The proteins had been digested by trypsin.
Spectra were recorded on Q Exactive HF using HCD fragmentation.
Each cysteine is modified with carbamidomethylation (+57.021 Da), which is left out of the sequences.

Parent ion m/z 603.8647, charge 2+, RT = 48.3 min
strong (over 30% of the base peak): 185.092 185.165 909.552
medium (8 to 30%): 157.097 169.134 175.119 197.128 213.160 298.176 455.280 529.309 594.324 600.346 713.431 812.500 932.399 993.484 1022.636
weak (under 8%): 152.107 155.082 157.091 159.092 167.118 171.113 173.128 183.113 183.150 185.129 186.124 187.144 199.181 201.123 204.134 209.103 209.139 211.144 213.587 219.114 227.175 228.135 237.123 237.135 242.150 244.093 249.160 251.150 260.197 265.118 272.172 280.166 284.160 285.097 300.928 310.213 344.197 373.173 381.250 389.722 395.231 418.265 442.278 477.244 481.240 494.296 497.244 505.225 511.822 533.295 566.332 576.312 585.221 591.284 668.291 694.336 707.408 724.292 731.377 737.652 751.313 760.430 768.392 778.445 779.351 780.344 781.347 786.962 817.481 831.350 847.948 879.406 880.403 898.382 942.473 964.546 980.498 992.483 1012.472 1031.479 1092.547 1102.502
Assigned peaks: 175.119: y1 +R, 272.172: y2 +P, 442.278: y4 +GL, 529.309: y5 +S, 600.346: y6 +A, 713.431: y7 +L, 812.500: y8 +V, 909.552: y9 +P, 455.280: y9^2, 1022.636: y10 +L, 511.822: y10^2, 185.092: b2 +SP, 298.176: b3 +L, 395.231: b4 +P, 494.296: b5 +V, 280.166: b3-H2O, 157.097: a2, 169.134: PV-CO internal, 171.113: GL internal, 183.150: PL-CO internal, 185.129: LA internal, 185.165: VL-CO internal, 197.128: PV internal, 211.144: PL internal, 213.160: VL internal, 310.213: LPV internal, 381.250: PVLA internal
Suggested sequence: SPLPVLASGLPR (confidence 99%)
Mods: none | Calculated mass: 1205.7132 Da | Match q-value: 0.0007 | Measured neutral mass: 1205.715 Da